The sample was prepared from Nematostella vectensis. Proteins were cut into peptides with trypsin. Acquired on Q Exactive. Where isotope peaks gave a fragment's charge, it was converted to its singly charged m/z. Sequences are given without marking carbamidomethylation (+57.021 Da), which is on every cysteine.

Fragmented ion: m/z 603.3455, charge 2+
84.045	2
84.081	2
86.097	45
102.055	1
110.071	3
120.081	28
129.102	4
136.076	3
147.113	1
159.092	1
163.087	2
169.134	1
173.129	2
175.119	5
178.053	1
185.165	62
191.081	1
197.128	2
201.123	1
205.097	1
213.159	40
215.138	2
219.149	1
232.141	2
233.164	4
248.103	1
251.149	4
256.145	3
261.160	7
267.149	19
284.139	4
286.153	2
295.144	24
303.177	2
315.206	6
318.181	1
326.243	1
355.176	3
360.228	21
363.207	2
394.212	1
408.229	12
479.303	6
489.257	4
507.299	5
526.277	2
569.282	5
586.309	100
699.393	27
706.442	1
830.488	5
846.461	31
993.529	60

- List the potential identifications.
  VIFFLPWAGR
P(correct): 99%

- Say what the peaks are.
  m/z 86.097: immonium L/I
m/z 120.081: immonium F
m/z 159.092: immonium W
m/z 175.119: y1
m/z 185.165: a2
m/z 213.159: b2
m/z 232.141: y2
m/z 233.164: int. IF-CO
m/z 256.145: int. PW-CO
m/z 261.160: int. IF
m/z 267.149: int. FF-CO
m/z 284.139: int. PW
m/z 286.153: y3-NH3
m/z 295.144: int. FF
m/z 303.177: y3
m/z 355.176: int. PWA
m/z 360.228: b3
m/z 408.229: int. IFF
m/z 479.303: a4
m/z 489.257: y4
m/z 507.299: b4
m/z 569.282: y5-NH3
m/z 586.309: y5
m/z 699.393: y6
m/z 846.461: y7
m/z 993.529: y8

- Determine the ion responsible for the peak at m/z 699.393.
  The identity of the m/z 699.393 peak is y6: the last 6 residues (LPWAGR), charge 1+.